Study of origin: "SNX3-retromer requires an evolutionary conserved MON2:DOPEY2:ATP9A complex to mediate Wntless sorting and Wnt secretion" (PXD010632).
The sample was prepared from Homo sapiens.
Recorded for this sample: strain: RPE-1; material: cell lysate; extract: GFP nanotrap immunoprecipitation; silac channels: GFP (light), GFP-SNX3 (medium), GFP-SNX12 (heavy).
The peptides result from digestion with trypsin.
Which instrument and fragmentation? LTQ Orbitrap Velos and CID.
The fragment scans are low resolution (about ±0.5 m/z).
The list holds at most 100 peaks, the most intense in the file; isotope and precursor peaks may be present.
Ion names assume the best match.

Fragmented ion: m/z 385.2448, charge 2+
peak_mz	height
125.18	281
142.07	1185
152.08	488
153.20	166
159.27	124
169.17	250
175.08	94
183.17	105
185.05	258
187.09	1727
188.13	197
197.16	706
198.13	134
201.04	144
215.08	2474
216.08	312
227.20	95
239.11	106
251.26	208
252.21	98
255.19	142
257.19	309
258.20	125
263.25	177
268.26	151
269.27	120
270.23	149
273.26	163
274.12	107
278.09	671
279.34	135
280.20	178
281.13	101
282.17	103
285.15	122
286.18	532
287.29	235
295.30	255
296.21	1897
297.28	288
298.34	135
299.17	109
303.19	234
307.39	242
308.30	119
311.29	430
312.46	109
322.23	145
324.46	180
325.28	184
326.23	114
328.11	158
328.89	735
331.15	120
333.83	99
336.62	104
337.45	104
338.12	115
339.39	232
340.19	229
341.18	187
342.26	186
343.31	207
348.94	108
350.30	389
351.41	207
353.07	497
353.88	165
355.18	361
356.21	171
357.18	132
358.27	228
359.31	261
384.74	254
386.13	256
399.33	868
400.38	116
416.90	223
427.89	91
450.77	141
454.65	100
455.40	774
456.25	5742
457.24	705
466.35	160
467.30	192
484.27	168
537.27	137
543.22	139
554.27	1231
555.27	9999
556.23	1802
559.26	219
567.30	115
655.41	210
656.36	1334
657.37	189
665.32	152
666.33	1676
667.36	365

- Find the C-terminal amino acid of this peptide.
  R (arginine).

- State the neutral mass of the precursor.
  The m/z less the proton mass (1.00728), all multiplied by 2, is 768.475 Da.

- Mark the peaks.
  185.05 y1
187.09 a2
197.16 b2-H2O
215.08 b2
296.21 b3-H2O
399.33 y3
400.38 y3 iso1
456.25 y4
457.24 y4 iso1
555.27 y5
556.23 y5 iso1
656.36 y6
657.37 y6 iso1

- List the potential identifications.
  LTVGLTR[Label:13C(6)15N(4)]
Est. probability: 0.99

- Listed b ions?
  b2.